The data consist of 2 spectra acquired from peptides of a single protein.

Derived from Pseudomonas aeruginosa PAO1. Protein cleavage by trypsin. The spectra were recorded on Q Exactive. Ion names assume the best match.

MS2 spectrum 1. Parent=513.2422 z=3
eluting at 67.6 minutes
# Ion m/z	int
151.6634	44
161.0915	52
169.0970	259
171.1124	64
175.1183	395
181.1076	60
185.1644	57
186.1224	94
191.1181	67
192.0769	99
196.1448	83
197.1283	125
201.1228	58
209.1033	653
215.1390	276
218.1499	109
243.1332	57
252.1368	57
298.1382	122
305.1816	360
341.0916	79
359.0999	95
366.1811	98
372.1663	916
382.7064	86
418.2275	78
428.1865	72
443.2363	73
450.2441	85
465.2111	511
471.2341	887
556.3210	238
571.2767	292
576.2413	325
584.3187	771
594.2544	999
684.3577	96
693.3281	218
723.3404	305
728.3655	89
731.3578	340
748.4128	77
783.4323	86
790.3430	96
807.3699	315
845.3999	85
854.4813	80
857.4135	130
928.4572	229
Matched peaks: 218.1499 is y2 +AK, 305.1816 is y3 +S, 465.2111 is y4 +C[Carbamidomethyl], 594.2544 is y5 +E, 693.3281 is y6 +V, 807.3699 is y7 +N, 209.1033 is b2 +AH, 372.1663 is b3 +Y, 471.2341 is b4 +V, 584.3187 is b5 +L, 731.3578 is b6 +M[Oxidation], 366.1811 is b6++, 845.3999 is b7 +N, 201.1228 is y2-NH3, 576.2413 is y5-H2O, 790.3430 is y7-NH3, 181.1076 is a2, 556.3210 is a5
Top hit: AHYVLM[Oxidation]NVEC[Carbamidomethyl]SAK
Assignment confidence: 99%

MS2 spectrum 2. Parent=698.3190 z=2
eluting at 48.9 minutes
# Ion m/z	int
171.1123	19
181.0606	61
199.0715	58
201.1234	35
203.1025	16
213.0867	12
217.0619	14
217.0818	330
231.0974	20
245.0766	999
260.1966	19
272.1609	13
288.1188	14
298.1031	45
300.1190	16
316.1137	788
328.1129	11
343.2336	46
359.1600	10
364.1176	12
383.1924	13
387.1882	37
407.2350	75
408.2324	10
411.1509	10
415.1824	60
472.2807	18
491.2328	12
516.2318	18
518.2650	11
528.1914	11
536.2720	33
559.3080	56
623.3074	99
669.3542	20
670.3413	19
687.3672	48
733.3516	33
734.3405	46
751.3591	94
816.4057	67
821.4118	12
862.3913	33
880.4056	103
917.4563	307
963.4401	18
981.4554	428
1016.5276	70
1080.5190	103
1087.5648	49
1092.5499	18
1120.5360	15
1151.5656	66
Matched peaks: 260.1966 is y2 +LK, 407.2350 is y3 +M[Oxidation], 536.2720 is y4 +E, 623.3074 is y5 +S, 751.3591 is y6 +Q, 880.4056 is y7 +E, 981.4554 is y8 +T, 491.2328 is y8++, 1080.5190 is y9 +V, 1151.5656 is y10 +A, 245.0766 is b2 +DE, 316.1137 is b3 +A, 415.1824 is b4 +V, 516.2318 is b5 +T, 343.2336 is y3-CH4SO, 518.2650 is y4-H2O, 559.3080 is y5-CH4SO, 687.3672 is y6-CH4SO, 733.3516 is y6-H2O, 734.3405 is y6-NH3, 816.4057 is y7-CH4SO, 862.3913 is y7-H2O, 917.4563 is y8-CH4SO, 963.4401 is y8-H2O, 1016.5276 is y9-CH4SO, 1087.5648 is y10-CH4SO, 298.1031 is b3-H2O, 217.0818 is a2, 288.1188 is a3, 387.1882 is a4, 171.1123 is int(AV), 201.1234 is int(VT), 203.1025 is int(TE-CO), 213.0867 is int(TE-H2O), 231.0974 is int(TE), 272.1609 is int(AVT), 364.1176 is int(SEM[Oxidation])
Top hit: DEAVTEQSEM[Oxidation]LK
Assignment confidence: 99%

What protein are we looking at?
Small ribosomal subunit protein bS6 (rpsF, Q9HUM9).

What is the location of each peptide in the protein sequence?
AHYVLMNVECSAK (57-69), DEAVTEQSEMLK (93-104).

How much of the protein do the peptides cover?
covered=25; length=139 residues; coverage=18%